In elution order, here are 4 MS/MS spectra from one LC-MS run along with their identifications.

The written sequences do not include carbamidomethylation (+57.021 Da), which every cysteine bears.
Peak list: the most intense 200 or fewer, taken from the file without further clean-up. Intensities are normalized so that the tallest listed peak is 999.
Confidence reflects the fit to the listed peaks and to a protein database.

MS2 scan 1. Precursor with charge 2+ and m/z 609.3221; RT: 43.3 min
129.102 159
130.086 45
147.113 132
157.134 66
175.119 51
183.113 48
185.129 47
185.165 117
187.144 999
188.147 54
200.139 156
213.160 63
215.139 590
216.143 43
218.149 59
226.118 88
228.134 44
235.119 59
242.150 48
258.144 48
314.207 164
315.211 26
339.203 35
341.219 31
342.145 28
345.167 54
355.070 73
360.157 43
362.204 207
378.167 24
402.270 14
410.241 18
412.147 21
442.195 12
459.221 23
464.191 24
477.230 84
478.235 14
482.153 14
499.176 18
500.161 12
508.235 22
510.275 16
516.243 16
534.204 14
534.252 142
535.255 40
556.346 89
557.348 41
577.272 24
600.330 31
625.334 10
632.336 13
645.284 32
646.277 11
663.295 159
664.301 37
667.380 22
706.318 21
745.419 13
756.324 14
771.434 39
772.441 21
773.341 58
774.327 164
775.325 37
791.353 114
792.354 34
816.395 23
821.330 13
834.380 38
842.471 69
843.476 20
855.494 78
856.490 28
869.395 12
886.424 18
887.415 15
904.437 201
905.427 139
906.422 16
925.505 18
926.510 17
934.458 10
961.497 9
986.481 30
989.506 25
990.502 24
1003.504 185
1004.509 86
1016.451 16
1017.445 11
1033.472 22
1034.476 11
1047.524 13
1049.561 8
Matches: {"TIVLQEGN(deam)SQK": "99%"}
Modified residues: deamidation on N8
Marked peaks:
147.11	y(1)
362.20	y(3)
477.23	y(4)
534.25	y(5)
663.30	y(6)
791.35	y(7)
904.44	y(8)
1003.50	y(9)
215.14	b(2)
314.21	b(3)
129.10	y(1)-H2O
130.09	y(1)-NH3
258.14	y(2)-NH3
459.22	y(4)-H2O
516.24	y(5)-H2O
645.28	y(6)-H2O
773.34	y(7)-H2O
774.33	y(7)-NH3
886.42	y(8)-H2O
887.42	y(8)-NH3
986.48	y(9)-NH3
187.14	a(2)
185.17	int(IV-CO)
213.16	int(IV)
242.15	int(LQ)
341.22	int(VLQ)
188.15	a(2) iso1
216.14	b(2) iso1
315.21	b(3) iso1
478.24	y(4) iso1
535.26	y(5) iso1
664.30	y(6) iso1
775.33	y(7)-NH3 iso1
792.35	y(7) iso1
1004.51	y(9) iso1

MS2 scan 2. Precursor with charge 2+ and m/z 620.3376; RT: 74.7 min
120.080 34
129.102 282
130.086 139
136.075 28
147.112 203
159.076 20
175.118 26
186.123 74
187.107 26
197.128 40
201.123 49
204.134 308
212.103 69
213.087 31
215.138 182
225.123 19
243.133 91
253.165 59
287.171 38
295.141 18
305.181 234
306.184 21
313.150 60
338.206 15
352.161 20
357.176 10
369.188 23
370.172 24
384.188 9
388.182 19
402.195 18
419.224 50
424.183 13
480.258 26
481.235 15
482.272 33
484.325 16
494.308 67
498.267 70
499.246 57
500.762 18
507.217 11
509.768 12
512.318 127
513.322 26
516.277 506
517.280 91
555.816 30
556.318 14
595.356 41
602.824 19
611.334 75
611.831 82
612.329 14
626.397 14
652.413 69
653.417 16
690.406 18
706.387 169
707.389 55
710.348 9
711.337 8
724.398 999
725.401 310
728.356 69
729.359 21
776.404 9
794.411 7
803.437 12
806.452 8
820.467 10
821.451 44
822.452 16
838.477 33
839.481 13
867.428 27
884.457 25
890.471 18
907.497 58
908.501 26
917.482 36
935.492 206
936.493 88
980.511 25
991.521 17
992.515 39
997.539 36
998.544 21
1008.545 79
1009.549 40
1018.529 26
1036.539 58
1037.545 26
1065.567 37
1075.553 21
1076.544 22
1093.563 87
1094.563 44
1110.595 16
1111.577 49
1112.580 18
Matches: {"ELLRPDPNTGK": "99%"}
Modified residues: none | Cleavage: one end was not made by the enzyme
Marked peaks:
147.11	y(1)
204.13	y(2)
305.18	y(3)
419.22	y(4)
516.28	y(5)
728.36	y(7)
884.46	y(8)
997.54	y(9)
555.82	y(10)²⁺
243.13	b(2)
512.32	b(4)
724.40	b(6)
821.45	b(7)
935.49	b(8)
1036.54	b(9)
1093.56	b(10)
129.10	y(1)-H2O
130.09	y(1)-NH3
186.12	y(2)-H2O
187.11	y(2)-NH3
287.17	y(3)-H2O
402.20	y(4)-NH3
498.27	y(5)-H2O
499.25	y(5)-NH3
710.35	y(7)-H2O
711.34	y(7)-NH3
867.43	y(8)-NH3
980.51	y(9)-NH3
225.12	b(2)-H2O
338.21	b(3)-H2O
494.31	b(4)-H2O
706.39	b(6)-H2O
803.44	b(7)-H2O
917.48	b(8)-H2O
1018.53	b(9)-H2O
509.77	b(9)-H2O²⁺
1075.55	b(10)-H2O
1076.54	b(10)-NH3
215.14	a(2)
484.33	a(4)
907.50	a(8)
1008.55	a(9)
1065.57	a(10)
611.33	parent-H2O²⁺
159.08	int(TG)
212.10	int(PN)
213.09	int(PD)
295.14	int(PNT-H2O)
313.15	int(PNT)
369.19	int(RPD)
370.17	int(PNTG)
424.18	int(PDPN)
482.27	int(LRPD)
306.18	y(3) iso1
513.32	b(4) iso1
517.28	y(5) iso1
556.32	y(10)²⁺ iso1
611.83	parent-H2O²⁺ iso1
612.33	parent-H2O²⁺ iso2
707.39	b(6)-H2O iso1
725.40	b(6) iso1
729.36	y(7) iso1
822.45	b(7) iso1
908.50	a(8) iso1
936.49	b(8) iso1
998.54	y(9) iso1
1009.55	a(9) iso1
1037.55	b(9) iso1
1094.56	b(10) iso1

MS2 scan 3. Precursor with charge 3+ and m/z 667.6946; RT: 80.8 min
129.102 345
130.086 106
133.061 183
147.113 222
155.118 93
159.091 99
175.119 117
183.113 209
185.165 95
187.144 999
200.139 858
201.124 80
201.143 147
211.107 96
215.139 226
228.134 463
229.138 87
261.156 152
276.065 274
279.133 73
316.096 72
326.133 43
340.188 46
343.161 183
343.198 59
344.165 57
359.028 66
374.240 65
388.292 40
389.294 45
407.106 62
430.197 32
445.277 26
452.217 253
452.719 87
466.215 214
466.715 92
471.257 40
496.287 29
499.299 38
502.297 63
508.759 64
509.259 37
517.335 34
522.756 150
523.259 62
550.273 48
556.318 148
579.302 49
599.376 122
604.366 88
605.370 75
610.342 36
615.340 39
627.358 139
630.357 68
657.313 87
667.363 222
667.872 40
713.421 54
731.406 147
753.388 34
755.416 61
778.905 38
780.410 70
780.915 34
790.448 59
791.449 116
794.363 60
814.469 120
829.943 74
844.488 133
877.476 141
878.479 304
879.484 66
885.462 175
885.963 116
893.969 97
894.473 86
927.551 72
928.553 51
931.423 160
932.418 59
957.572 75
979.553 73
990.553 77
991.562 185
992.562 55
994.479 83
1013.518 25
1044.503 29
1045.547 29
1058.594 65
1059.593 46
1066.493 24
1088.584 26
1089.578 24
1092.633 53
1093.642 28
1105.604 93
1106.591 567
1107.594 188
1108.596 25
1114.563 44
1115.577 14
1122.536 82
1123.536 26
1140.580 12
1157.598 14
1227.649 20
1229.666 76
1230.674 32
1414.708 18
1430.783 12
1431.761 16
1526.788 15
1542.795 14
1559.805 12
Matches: {"TIQVENSHLILTGAGALNK plus a sodium ion in place of a proton (+21.982 Da), site not determined": "90%"}
Marked peaks:
147.11	y(1)
261.16	y(2)
374.24	y(3)
445.28	y(4)
502.30	y(5)
630.36	y(7)
731.41	y(8)
844.49	y(9)
957.57	y(10)
604.37	y(12)²⁺
1559.81	y(15)
780.41	y(15)²⁺
829.94	y(16)²⁺
893.97	y(17)²⁺
215.14	b(2)
343.20	b(3)
794.36	b(7)
931.42	b(8)
466.22	b(8)²⁺
1044.50	b(9)
522.76	b(9)²⁺
1157.60	b(10)
579.30	b(10)²⁺
778.91	b(15)²⁺
129.10	y(1)-H2O
130.09	y(1)-NH3
1542.80	y(15)-NH3
885.46	y(17)-NH3²⁺
187.14	a(2)
466.72	b(8)²⁺ iso1
523.26	b(9)²⁺ iso1
780.92	y(15)²⁺ iso1
885.96	y(17)-NH3²⁺ iso1
894.47	y(17)²⁺ iso1

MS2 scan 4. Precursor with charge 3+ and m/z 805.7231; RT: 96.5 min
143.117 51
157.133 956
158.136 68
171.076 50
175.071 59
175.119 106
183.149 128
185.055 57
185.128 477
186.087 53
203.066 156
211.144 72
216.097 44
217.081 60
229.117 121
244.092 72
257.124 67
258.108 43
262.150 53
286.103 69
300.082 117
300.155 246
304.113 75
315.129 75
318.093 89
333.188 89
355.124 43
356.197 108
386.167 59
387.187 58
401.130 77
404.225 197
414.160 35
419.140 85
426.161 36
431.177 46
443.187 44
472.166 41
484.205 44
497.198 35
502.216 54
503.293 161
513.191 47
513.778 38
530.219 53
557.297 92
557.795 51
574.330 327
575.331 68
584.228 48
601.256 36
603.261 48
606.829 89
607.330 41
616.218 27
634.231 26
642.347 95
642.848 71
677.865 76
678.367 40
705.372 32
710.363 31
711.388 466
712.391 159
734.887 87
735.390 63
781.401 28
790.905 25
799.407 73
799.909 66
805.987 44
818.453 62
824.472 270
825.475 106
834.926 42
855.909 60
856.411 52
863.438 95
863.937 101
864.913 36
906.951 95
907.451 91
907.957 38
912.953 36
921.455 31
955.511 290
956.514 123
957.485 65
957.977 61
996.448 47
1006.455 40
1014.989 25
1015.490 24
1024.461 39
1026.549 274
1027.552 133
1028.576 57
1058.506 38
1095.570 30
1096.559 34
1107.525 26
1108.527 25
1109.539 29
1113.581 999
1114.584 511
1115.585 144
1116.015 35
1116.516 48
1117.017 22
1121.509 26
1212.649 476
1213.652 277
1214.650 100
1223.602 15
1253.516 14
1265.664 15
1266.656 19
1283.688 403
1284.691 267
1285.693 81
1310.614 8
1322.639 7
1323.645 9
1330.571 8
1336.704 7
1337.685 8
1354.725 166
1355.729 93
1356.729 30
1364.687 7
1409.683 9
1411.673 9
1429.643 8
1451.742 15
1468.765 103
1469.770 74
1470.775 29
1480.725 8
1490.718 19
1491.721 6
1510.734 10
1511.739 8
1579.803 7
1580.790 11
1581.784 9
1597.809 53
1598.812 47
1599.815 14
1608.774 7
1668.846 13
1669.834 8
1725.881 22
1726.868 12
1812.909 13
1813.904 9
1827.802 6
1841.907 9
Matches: {"ALDSDTSGAENAAVSAMLHAVAASR": "99%"}
Modified residues: none | Cleavage: one end was not made by the enzyme
Marked peaks:
175.12	y(1)
262.15	y(2)
333.19	y(3)
404.23	y(4)
503.29	y(5)
574.33	y(6)
711.39	y(7)
356.20	y(7)²⁺
824.47	y(8)
955.51	y(9)
1026.55	y(10)
513.78	y(10)²⁺
1113.58	y(11)
557.30	y(11)²⁺
1212.65	y(12)
606.83	y(12)²⁺
1283.69	y(13)
642.35	y(13)²⁺
1354.73	y(14)
677.87	y(14)²⁺
1468.77	y(15)
734.89	y(15)²⁺
1597.81	y(16)
799.41	y(16)²⁺
1668.85	y(17)
834.93	y(17)²⁺
1725.88	y(18)
863.44	y(18)²⁺
1812.91	y(19)
906.95	y(19)²⁺
957.49	y(20)²⁺
1014.99	y(21)²⁺
1058.51	y(22)²⁺
1116.02	y(23)²⁺
185.13	b(2)
300.16	b(3)
387.19	b(4)
502.22	b(5)
603.26	b(6)
1095.57	y(11)-H2O
1096.56	y(11)-NH3
1266.66	y(13)-NH3
1336.70	y(14)-H2O
1337.69	y(14)-NH3
1451.74	y(15)-NH3
1579.80	y(16)-H2O
1580.79	y(16)-NH3
484.21	b(5)-H2O
157.13	a(2)
175.07	int(DS-CO)
185.06	int(DS-H2O)
186.09	int(NA)
203.07	int(DS)
216.10	int(SGA)
217.08	int(DT)
229.12	int(LD)
244.09	int(EN)
257.12	int(NAA)
258.11	int(GAE)
286.10	int(SDT-H2O)
300.08	int(DSD-H2O)
304.11	int(SDT)
315.13	int(AEN)
318.09	int(DSD)
386.17	int(AENA)
419.14	int(DSDT)
431.18	int(LDSD)
158.14	a(2) iso1
557.80	y(11)²⁺ iso1
575.33	y(6) iso1
607.33	y(12)²⁺ iso1
642.85	y(13)²⁺ iso1
678.37	y(14)²⁺ iso1
712.39	y(7) iso1
735.39	y(15)²⁺ iso1
799.91	y(16)²⁺ iso1
825.48	y(8) iso1
863.94	y(18)²⁺ iso1
907.45	y(19)²⁺ iso1
907.96	y(19)²⁺ iso2
956.51	y(9) iso1
1015.49	y(21)²⁺ iso1
1027.55	y(10) iso1
1114.58	y(11) iso1
1115.59	y(11) iso2
1116.52	y(23)²⁺ iso1
1117.02	y(23)²⁺ iso2
1213.65	y(12) iso1
1214.65	y(12) iso2
1284.69	y(13) iso1
1285.69	y(13) iso2
1355.73	y(14) iso1
1356.73	y(14) iso2
1469.77	y(15) iso1
1470.78	y(15) iso2
1581.78	y(16)-NH3 iso1
1598.81	y(16) iso1
1599.82	y(16) iso2
1813.90	y(19) iso1

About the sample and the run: Species in the dataset: Homo sapiens and Mus musculus. Protein cleavage by trypsin. MS used: Orbitrap Exploris 480.